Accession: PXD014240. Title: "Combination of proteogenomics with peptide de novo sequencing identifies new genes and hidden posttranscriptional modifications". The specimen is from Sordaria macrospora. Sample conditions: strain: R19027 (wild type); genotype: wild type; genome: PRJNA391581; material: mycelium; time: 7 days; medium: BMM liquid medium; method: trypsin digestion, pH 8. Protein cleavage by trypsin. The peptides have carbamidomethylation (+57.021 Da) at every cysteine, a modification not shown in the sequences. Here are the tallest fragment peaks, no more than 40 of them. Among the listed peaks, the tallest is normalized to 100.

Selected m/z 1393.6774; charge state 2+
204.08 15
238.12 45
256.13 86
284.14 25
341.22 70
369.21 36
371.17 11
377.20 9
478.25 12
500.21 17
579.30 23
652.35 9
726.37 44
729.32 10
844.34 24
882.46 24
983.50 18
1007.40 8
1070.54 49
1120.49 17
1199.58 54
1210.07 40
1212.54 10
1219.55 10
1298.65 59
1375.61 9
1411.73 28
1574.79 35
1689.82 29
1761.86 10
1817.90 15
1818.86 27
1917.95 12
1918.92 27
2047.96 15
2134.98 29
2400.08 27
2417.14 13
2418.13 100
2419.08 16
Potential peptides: {"PSAIPWSETGADYIVESTGVFTTTEK": "very strong, 99%"}
Chemical formula: C125H188N28O44; Calculated mass: 2785.3334 Da; Precursor error: +2.4 ppm; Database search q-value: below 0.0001; Organism: Sordaria macrospora; Peptide ends: one end was not made by the enzyme; Residues the ladder does not order: P1-A3, P5-W6, G10-A11, G19-V20, T24-K26
Peak labels:
| m/z | ion |
|---|---|
| 238.12 | b3-H2O |
| 256.13 | b3 |
| 284.14 | internal PW |
| 341.22 | a4 |
| 369.21 | b4 |
| 371.17 | internal PWS |
| 377.20 | y3 |
| 478.25 | y4 |
| 500.21 | internal PWSE |
| 579.30 | y5 |
| 652.35 | b6 |
| 726.37 | y6 |
| 882.46 | y8 |
| 983.50 | y9 |
| 1070.54 | y10 |
| 1199.58 | y11 |
| 1212.54 | b12 |
| 1298.65 | y12 |
| 1375.61 | b13 |
| 1411.73 | y13 |
| 1574.79 | y14 |
| 1689.82 | y15 |
| 1817.90 | y17 |
| 1918.92 | y18 |
| 2047.96 | y19 |
| 2134.98 | y20 |
| 2418.13 | y22 |